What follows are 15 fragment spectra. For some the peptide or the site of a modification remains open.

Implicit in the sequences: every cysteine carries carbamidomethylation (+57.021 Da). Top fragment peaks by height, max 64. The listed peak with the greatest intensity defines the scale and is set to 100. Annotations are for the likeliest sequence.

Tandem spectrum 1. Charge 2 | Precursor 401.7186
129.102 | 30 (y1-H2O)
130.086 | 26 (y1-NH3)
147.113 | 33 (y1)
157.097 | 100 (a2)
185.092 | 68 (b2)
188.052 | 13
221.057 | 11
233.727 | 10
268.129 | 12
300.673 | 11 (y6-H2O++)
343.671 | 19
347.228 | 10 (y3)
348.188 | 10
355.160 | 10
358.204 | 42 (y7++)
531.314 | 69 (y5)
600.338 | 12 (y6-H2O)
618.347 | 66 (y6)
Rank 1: SPSPSTVK (probable, 90%)
Modified residues: none; Backbone bonds with an ion: 5 of 7; From protein: Mediator of RNA polymerase II transcription subunit 1 (LOC113498586, A0A7E5W2F2)

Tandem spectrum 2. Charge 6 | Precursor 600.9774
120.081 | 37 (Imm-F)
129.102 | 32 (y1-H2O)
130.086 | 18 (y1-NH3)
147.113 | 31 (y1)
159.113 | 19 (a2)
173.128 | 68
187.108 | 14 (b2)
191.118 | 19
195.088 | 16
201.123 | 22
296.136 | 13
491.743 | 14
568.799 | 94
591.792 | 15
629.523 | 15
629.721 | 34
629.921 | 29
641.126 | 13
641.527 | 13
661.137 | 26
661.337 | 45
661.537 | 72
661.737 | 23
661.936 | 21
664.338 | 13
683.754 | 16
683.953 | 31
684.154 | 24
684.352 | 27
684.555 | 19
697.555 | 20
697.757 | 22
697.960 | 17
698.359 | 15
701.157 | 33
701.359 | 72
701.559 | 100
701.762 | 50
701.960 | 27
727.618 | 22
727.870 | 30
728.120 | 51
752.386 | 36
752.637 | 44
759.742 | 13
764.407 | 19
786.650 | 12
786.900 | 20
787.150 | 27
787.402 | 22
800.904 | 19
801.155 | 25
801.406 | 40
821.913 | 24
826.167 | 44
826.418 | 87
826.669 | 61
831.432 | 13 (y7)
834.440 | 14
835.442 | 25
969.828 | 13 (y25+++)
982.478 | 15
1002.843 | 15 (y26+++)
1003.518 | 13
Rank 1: VSLTGHVSTVRGLEVSSRHPYLFSCGEDRQVK (possible, 60%)

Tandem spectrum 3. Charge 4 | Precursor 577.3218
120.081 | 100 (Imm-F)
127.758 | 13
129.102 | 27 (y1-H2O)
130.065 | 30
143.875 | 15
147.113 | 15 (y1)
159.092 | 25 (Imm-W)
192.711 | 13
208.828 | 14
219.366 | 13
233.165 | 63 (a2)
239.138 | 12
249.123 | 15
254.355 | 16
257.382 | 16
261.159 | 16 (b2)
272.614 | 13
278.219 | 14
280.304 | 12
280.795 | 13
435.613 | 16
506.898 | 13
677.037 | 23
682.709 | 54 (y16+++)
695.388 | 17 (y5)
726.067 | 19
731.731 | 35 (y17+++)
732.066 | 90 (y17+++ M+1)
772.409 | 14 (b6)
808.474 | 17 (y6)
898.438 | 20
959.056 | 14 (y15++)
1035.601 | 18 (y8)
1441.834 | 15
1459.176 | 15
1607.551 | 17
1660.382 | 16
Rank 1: LFEERPIWSLNLIRYQTK (probable, 90%)
Modified residues: none; Backbone bonds with an ion: 8 of 17; From protein: General transcription factor 3C polypeptide 5 (LOC113493215, A0A7E5VF18)

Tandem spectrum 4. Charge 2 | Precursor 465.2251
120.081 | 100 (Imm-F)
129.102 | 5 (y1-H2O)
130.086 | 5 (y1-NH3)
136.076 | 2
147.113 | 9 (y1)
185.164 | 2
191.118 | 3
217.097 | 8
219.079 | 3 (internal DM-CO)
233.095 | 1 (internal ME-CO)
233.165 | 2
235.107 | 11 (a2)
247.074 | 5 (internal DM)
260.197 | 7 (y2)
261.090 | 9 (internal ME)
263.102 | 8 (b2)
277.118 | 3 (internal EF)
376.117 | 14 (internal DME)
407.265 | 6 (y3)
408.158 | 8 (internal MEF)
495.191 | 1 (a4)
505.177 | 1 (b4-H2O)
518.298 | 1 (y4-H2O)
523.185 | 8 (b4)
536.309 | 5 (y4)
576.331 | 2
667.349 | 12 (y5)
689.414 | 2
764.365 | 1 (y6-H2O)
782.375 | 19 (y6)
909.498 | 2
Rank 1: FDMEFIK (probable, 95%)
Modified residues: none; Backbone bonds with an ion: 6 of 6; From protein: Cleavage and polyadenylation specificity factor subunit 2 (LOC113492478, A0A7E5VBS3)

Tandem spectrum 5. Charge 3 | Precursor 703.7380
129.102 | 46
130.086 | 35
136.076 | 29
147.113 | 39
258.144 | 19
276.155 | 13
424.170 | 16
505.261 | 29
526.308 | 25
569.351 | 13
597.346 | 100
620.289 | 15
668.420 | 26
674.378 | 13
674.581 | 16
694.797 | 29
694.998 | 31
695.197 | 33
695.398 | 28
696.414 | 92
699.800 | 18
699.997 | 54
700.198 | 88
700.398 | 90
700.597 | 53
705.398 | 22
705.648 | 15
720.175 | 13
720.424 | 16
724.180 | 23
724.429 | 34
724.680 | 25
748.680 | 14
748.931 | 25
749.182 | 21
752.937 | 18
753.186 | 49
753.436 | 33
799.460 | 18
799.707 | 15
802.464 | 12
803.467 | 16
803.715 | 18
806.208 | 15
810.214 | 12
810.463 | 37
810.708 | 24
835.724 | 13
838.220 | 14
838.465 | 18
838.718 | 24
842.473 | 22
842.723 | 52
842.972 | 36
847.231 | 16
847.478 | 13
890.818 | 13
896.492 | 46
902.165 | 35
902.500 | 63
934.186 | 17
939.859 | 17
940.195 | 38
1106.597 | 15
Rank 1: unassigned

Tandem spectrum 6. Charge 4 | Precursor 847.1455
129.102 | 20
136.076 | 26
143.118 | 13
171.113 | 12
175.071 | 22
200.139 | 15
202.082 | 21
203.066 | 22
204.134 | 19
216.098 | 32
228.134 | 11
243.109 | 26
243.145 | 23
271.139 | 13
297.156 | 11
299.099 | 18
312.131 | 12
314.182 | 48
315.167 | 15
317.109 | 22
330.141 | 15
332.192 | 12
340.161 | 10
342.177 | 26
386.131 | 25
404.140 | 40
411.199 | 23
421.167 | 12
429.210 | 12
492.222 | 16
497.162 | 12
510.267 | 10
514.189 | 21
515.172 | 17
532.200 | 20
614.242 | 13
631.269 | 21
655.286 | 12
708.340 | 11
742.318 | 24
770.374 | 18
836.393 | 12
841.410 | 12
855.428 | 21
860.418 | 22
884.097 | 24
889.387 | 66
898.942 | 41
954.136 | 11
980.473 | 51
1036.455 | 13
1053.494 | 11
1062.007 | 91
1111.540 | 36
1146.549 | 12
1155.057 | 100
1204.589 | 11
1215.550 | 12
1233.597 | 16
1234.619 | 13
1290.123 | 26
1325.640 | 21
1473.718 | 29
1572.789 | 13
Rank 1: unidentified

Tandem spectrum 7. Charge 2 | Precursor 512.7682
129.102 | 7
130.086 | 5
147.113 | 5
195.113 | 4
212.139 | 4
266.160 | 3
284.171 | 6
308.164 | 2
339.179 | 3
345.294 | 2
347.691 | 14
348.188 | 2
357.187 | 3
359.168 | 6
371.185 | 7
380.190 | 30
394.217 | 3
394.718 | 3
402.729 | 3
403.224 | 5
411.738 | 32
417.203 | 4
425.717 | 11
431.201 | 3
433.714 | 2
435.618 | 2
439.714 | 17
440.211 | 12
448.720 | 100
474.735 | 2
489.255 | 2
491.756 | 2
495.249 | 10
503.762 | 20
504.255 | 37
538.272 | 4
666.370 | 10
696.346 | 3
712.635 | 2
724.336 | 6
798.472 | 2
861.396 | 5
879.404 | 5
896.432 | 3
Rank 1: not identified

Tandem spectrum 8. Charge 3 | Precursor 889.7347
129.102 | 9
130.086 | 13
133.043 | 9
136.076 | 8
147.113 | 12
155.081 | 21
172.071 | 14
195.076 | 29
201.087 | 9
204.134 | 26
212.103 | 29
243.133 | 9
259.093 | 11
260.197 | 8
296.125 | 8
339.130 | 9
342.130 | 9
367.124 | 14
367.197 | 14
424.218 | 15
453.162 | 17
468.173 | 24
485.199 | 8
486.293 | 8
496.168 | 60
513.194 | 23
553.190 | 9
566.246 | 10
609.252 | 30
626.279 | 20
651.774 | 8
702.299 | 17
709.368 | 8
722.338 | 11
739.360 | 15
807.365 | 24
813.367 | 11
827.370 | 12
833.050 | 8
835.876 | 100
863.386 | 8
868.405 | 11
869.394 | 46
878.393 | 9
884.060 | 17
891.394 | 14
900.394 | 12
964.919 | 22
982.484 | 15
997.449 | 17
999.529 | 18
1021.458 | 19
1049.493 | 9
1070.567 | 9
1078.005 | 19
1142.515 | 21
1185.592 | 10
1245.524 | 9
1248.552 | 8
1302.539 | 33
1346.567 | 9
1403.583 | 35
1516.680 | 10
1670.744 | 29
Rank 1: no reliable match

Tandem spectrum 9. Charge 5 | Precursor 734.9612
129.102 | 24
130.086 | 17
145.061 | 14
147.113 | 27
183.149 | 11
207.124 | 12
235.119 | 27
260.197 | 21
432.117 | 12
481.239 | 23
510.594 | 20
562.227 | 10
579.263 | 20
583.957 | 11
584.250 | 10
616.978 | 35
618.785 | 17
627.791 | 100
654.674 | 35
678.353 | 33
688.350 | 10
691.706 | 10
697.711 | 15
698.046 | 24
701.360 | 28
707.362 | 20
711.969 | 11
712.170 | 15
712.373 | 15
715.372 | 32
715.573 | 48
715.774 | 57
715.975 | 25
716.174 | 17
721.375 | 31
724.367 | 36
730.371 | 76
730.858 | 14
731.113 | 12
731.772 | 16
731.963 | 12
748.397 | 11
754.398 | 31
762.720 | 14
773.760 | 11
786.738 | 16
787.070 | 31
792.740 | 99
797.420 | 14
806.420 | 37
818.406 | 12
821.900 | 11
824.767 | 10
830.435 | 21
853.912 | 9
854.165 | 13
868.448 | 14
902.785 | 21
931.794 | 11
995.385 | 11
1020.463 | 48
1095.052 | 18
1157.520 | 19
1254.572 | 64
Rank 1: unknown

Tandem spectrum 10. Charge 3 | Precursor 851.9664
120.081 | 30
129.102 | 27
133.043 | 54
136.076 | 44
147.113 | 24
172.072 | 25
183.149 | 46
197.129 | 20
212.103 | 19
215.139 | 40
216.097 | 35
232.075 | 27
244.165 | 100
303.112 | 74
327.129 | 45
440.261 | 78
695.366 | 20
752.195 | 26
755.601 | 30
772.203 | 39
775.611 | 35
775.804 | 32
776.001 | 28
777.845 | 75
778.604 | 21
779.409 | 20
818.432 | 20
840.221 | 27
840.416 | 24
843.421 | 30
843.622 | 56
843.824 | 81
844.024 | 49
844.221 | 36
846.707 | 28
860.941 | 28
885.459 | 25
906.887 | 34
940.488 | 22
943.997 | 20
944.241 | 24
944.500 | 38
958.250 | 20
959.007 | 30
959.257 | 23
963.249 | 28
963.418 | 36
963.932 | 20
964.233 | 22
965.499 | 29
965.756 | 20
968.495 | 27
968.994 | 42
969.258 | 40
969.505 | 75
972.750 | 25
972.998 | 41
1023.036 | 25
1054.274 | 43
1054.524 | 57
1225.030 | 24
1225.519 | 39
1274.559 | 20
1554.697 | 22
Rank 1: not identified

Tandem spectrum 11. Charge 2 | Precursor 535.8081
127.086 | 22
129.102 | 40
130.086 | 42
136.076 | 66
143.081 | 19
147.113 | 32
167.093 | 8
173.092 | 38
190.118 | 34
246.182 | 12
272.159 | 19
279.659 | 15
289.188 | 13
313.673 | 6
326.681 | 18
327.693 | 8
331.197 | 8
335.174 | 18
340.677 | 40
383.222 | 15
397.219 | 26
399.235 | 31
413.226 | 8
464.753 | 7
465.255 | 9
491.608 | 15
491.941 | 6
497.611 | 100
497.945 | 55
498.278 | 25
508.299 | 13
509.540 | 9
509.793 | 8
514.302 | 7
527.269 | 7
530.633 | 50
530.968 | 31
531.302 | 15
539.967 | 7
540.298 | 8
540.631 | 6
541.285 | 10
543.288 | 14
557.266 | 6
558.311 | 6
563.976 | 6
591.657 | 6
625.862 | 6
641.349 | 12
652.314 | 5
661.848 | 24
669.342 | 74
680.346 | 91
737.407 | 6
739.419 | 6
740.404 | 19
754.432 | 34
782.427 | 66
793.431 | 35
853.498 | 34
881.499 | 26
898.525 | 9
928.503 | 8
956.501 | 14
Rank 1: unidentified

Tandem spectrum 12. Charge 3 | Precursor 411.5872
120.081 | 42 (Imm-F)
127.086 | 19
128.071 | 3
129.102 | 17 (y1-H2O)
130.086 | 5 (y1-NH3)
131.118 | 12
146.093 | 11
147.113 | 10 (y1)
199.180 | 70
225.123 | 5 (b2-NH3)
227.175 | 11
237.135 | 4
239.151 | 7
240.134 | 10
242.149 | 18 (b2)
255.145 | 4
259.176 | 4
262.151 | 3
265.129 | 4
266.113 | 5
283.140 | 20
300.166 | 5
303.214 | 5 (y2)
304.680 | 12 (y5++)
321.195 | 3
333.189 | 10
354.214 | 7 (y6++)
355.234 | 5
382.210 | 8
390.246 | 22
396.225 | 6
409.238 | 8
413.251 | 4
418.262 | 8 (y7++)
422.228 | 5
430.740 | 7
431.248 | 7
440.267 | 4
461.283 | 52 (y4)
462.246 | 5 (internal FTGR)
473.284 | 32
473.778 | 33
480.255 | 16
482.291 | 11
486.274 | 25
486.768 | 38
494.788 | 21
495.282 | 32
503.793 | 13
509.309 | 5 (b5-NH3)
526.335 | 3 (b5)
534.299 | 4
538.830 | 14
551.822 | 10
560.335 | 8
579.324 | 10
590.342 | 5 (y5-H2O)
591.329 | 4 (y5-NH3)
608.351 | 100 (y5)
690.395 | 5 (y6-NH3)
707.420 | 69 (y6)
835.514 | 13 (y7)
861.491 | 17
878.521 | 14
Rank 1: QLGVKVFTGRK (likely, 70%); or QLGVKFVTGRK (unlikely, 5%)
Two adjacent residues could be the other way round.

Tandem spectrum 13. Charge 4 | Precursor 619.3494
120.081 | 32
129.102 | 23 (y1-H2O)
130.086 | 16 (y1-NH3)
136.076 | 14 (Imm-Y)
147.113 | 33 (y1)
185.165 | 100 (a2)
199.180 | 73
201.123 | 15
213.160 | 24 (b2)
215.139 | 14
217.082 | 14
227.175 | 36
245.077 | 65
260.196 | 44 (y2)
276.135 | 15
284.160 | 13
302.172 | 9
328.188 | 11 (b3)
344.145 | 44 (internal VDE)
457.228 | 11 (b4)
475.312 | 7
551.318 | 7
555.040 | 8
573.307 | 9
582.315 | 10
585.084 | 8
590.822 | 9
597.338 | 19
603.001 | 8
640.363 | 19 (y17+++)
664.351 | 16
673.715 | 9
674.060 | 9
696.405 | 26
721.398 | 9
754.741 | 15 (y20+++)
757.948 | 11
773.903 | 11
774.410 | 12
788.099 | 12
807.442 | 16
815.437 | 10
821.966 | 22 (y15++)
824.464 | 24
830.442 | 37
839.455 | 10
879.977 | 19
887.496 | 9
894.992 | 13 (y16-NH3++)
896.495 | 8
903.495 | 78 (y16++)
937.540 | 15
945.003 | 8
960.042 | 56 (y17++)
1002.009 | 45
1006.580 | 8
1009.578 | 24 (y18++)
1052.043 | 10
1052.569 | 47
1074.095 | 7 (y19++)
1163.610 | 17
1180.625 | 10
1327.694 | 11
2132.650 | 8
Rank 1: LVDEVIYEVTGRLVTRAQGDIK (probable, 90%)
Modified residues: none; Backbone bonds with an ion: 8 of 21

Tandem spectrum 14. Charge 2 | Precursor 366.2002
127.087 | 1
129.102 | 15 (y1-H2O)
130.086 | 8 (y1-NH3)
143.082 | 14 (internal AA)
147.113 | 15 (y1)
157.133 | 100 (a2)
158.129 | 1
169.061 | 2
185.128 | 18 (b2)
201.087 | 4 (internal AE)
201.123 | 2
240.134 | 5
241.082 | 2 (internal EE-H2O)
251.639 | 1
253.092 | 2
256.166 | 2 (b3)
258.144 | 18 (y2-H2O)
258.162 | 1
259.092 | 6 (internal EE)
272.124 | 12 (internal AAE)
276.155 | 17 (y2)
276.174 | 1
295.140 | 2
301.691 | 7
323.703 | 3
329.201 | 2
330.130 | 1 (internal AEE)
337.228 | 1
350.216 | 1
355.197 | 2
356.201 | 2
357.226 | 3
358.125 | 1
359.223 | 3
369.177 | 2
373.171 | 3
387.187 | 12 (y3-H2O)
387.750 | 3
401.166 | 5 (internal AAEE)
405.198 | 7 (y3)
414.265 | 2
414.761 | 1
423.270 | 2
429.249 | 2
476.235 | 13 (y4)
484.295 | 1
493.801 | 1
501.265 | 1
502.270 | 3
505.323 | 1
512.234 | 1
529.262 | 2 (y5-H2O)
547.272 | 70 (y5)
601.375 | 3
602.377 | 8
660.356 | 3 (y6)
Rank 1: AIAAEEK (probable, 95%)
Modified residues: none; Backbone bonds with an ion: 6 of 6

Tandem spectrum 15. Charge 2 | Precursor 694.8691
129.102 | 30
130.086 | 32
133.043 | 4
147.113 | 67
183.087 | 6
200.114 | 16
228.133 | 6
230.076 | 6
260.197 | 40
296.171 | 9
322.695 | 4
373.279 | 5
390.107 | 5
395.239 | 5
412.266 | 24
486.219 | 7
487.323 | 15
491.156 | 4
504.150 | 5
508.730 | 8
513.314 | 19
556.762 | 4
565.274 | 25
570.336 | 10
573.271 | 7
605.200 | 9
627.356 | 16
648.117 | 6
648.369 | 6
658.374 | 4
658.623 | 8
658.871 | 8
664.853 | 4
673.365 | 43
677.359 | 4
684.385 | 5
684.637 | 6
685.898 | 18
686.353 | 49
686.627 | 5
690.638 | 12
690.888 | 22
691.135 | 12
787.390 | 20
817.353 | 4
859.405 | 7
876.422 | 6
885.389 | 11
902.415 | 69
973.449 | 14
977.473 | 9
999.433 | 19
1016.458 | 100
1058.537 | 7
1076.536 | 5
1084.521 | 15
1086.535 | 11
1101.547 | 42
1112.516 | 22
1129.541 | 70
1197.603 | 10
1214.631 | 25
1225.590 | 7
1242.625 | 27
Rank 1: unknown

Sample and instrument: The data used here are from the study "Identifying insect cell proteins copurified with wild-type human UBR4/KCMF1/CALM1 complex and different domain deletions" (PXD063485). Sample origin: Trichoplusia ni. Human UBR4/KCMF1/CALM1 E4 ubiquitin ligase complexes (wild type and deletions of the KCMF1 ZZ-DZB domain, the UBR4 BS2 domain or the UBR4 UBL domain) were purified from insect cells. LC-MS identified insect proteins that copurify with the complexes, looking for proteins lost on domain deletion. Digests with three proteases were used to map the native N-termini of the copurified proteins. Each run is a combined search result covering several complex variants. The sample: strain: High Five cells; material: purified recombinant human UBR4/KCMF1/CALM1 complex with copurified insect proteins; extract: HisTrap affinity and size-exclusion purification. Digested with trypsin. The peptide ions were fragmented by HCD; the mass spectrometer was Orbitrap Exploris 480.